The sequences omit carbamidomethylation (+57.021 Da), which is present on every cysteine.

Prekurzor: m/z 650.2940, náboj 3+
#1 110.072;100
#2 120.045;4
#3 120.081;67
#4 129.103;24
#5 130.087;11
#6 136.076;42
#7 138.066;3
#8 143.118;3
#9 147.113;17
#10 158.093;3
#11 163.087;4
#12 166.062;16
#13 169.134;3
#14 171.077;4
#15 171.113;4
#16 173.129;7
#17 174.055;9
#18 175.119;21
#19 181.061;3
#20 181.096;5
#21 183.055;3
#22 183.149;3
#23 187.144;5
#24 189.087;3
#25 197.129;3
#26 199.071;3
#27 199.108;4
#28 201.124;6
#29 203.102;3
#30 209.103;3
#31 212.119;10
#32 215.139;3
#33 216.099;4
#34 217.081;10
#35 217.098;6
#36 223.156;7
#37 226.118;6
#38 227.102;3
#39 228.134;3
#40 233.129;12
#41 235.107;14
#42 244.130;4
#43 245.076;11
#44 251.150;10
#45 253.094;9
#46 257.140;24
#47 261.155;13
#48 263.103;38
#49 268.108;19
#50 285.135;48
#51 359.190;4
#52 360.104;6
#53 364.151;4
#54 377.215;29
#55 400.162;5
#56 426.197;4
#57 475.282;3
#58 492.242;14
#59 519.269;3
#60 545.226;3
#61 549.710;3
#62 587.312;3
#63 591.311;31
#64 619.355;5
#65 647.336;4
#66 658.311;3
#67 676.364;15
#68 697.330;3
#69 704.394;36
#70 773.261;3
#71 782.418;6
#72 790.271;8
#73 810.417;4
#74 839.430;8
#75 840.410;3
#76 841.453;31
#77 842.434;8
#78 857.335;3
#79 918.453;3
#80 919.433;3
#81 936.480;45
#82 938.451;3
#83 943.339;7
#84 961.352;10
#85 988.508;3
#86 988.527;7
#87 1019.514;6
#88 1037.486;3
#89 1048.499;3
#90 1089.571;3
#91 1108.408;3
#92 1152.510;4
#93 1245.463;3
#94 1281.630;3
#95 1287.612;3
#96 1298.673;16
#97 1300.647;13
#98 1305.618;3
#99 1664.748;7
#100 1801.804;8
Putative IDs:
- FHDEDESTFHLVDTTR | high
PTMs: none | Molecular formula: C84H121N23O31 | Mass error: +0.1 ppm | Observed mass: 1947.860 Da | Order not shown by the fragments: E4-S7
Interpreted peaks:
m/z 110.072: imm H
m/z 120.081: imm F
m/z 158.093: y1-NH3
m/z 171.077: internal-ST-H2O
m/z 175.119: y1
m/z 189.087: internal-ST
m/z 199.071: internal-ES-H2O
m/z 203.102: internal-TT
m/z 217.081: internal-ES
m/z 223.156: internal-HL-CO
m/z 245.076: internal-DE
m/z 251.150: internal-HL
m/z 253.094: internal-HD
m/z 257.140: a2
m/z 285.135: b2
m/z 360.104: internal-DED
m/z 377.215: y3
m/z 400.162: b3
m/z 492.242: y4
m/z 591.311: y5
m/z 704.394: y6
m/z 841.453: y7
m/z 943.339: b8-H2O
m/z 961.352: b8
m/z 988.527: y8
m/z 1089.571: y9
m/z 1664.748: y14
m/z 1801.804: y15

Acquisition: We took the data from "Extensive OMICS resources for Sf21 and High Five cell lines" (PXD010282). Species in the dataset: Spodoptera frugiperda and Trichoplusia ni. Enzyme: trypsin. Charge deconvolution was applied to those fragments whose charge was readable.